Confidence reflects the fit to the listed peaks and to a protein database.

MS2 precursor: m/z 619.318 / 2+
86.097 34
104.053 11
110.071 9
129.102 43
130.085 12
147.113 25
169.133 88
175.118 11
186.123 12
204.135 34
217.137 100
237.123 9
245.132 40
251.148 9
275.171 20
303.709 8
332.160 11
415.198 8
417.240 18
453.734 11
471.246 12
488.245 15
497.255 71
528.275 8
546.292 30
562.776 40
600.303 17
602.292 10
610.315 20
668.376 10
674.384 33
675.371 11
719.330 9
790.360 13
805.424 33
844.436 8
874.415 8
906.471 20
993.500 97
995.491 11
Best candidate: LMSTMKEAAAGK
How sure: 99%
Alternative assignments: none
Elemental formula: C51H92N14O17S2
Backbone bonds with an ion: 10 of 11
Labelled peaks: Imm-L/I 86.097 | Imm-M 104.053 | y1-H2O 129.102 | y1-NH3 130.085 | y1 147.113 | y2-H2O 186.123 | y2 204.135 | a2 217.137 | b2 245.132 | y3 275.171 | b3 332.160 | b4-H2O 415.198 | y5 417.240 | y9++ 453.734 | y10-H2O++ 488.245 | y10++ 497.255 | y6-H2O 528.275 | y6 546.292 | y11++ 562.776 | precursor-H2O++ 610.315 | y7 674.384 | y8 805.424 | b8-H2O 874.415 | y9 906.471 | y10 993.500

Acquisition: Sample details: organism: unclassified Chromatiaceae bacterium; strain: isolate SS13; material: cells. Proteins were digested with trypsin. For these measurements the instrument was Q Exactive HF.